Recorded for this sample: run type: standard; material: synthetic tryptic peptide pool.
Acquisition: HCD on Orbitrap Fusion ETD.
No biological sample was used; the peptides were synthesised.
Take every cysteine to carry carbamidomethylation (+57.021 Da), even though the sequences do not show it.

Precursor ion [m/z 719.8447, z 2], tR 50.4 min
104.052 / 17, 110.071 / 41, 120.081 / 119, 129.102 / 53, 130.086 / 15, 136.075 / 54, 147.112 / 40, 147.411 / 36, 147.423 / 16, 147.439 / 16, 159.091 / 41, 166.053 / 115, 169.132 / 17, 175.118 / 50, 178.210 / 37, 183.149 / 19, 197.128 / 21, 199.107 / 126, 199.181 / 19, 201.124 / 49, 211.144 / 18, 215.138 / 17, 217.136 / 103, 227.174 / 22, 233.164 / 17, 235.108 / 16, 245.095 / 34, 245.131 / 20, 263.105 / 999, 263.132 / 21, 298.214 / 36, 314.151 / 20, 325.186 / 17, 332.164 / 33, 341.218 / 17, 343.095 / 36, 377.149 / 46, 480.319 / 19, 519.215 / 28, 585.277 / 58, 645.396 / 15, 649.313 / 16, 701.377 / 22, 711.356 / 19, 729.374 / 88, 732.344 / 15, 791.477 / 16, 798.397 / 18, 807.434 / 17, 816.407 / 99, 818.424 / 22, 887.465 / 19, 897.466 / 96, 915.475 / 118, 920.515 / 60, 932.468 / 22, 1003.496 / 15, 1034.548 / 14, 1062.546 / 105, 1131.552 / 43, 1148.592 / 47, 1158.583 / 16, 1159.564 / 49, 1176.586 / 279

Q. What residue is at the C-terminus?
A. M, methionine.

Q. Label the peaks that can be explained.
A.
104.052 → imm. M
110.071 → imm. H
120.081 → imm. F
166.053 → y1+
199.107 → y2-CH4SO+
201.124 → internal LS
217.136 → a2+
245.095 → y2-H2O+
245.131 → b2+
263.105 → y2+
314.151 → b3-H2O+
332.164 → b3+
377.149 → y3+
701.377 → a6+
729.374 → b6+
798.397 → b7-H2O+
816.407 → b7+
897.466 → b8-H2O+
915.475 → b8+
1034.548 → a9+
1062.546 → b9+
1148.592 → a10+
1158.583 → b10-H2O+
1159.564 → b10-NH3+
1176.586 → b10+

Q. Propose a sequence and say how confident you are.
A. MLSLFHSVFNPM[+15.9949] (confidence 0.99)